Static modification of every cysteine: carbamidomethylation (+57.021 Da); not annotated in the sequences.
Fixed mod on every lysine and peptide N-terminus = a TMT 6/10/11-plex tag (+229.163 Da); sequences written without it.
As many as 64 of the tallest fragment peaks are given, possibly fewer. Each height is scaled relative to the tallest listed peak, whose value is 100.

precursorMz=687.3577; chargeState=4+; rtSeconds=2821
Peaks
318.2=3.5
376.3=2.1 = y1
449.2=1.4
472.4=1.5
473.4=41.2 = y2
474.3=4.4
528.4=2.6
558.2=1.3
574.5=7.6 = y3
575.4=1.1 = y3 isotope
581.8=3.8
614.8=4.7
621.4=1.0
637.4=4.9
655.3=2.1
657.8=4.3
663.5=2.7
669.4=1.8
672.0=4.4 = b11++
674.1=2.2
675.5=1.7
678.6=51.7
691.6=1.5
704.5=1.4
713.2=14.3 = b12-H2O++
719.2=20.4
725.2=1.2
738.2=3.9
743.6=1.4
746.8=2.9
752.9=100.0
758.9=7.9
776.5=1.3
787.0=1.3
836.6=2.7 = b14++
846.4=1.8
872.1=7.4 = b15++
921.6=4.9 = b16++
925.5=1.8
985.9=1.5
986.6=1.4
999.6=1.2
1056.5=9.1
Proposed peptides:
#1 NASMNTQHGTATEVAVETTTPK (99%)
Calculated monoisotopic mass: 2745.4009 Da; Precursor mass error: +0.3 ppm; Protein: Tyrosine-protein kinase BAZ1B (BAZ1B, Q9UIG0); Residues: 964-985; Protein's organism: Homo sapiens; Order not fixed by the main ion series: N1-A11, T12-V14, E17-T19

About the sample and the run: Species of origin: Homo sapiens. Recorded for this sample: run type: fraction series; strain: Jurkat; material: cells; health: T-cell acute lymphoblastic leukemia cell line; time: 4 hours; tmt channels: vehicle (DMSO) x3, ALV1 1 µM, ALV2 1 µM; fraction: 7. The peptides come from proteins digested with trypsin. Tandem mass spectra were obtained on Orbitrap Fusion Lumos by means of CID fragmentation. The fragment scans are low resolution (about ±0.5 m/z).